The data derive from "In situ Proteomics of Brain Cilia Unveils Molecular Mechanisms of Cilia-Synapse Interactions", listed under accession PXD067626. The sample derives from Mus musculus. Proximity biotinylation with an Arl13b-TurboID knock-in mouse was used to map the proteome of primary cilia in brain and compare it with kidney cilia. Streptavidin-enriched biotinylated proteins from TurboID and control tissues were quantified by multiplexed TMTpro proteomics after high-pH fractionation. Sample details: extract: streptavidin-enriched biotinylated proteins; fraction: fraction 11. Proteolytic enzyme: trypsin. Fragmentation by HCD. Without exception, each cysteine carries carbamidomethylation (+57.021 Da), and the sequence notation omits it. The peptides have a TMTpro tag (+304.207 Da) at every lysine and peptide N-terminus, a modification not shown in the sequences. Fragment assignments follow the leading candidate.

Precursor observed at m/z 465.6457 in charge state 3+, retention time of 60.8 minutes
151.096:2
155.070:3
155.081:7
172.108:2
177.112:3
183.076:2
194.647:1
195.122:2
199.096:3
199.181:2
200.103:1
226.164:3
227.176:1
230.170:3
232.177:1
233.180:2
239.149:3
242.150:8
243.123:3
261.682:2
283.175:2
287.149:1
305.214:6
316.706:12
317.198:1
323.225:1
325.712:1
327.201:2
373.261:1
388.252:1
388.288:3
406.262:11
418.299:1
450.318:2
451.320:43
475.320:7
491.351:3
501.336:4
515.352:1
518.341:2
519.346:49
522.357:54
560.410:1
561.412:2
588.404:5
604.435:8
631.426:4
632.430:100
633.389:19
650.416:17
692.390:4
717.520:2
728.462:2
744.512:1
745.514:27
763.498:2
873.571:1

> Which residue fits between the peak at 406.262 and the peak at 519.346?
The step is 113.084; leucine or isoleucine (L/I) has residue mass 113.084 and matches it.

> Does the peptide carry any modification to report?
No, none.

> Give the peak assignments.
451.320: y1 +K; 226.164: y1(2+); 522.357: y2 +A; 261.682: y2(2+); 650.416: y3 +Q; 325.712: y3(2+); 763.498: y4 +L; 406.262: b1 +T; 519.346: b2 +L; 632.430: b3 +L; 745.514: b4 +L; 873.571: b5 +Q; 633.389: y3-NH3; 317.198: y3-NH3(2+); 501.336: b2-H2O; 491.351: a2; 604.435: a3; 717.520: a4; 172.108: internal-QA-CO; 199.181: internal-LL-CO; 200.103: internal-QA; 227.176: internal-LL; 242.150: internal-LQ; 305.214: whole tag

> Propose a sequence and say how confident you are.
TLLLQAK (very strong, 98%)

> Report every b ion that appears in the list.
b1, b2, b3, b4 and b5.

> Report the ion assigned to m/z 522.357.
What appears at m/z 522.357 is y2, namely the last 2 residues (AK), charge 1+.

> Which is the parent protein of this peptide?
Tetratricopeptide repeat protein 39C (Ttc39c, Q8VE09), residues 545 to 551.

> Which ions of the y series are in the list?
y1, y2, y3 and y4.